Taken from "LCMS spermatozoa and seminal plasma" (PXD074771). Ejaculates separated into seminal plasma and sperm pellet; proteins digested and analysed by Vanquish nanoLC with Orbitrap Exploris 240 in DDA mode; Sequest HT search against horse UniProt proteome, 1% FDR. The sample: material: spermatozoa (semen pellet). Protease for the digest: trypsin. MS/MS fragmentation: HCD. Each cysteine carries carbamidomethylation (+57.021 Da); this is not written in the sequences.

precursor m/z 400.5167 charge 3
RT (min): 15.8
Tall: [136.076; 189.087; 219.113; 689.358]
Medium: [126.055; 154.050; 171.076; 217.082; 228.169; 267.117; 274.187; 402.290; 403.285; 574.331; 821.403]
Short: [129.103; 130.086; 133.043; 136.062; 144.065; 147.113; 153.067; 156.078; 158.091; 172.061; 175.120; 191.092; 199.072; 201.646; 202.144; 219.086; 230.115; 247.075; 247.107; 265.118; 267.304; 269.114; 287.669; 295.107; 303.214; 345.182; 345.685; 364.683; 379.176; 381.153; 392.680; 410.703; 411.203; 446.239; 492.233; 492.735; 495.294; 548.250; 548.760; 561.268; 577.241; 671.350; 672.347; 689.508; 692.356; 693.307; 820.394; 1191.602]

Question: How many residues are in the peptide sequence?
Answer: Length: 10 residues.

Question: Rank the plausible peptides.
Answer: SEYMDGDVRK
How sure: very high
Not ruled out: n/a

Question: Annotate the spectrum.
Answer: 147.113 = y1 +K, 303.214 = y2 +R, 201.646 = y3 2+ +V, 574.331 = y5 +GD, 287.669 = y5 2+, 689.358 = y6 +D, 345.182 = y6 2+, 820.394 = y7 +M, 410.703 = y7 2+, 492.233 = y8 2+ +Y, 217.082 = b2 +SE, 129.103 = y1-H2O, 130.086 = y1-NH3, 671.350 = y6-H2O, 199.072 = b2-H2O, 189.087 = a2, 247.075 = int MD, 136.076 = imm(Y)

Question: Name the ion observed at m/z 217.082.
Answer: The ion b2 accounts for m/z 217.082: the first 2 residues (SE), charge 1+.

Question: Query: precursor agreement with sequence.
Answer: The calculated m/z equals 400.5169; accordingly, the error equals -0.5 ppm.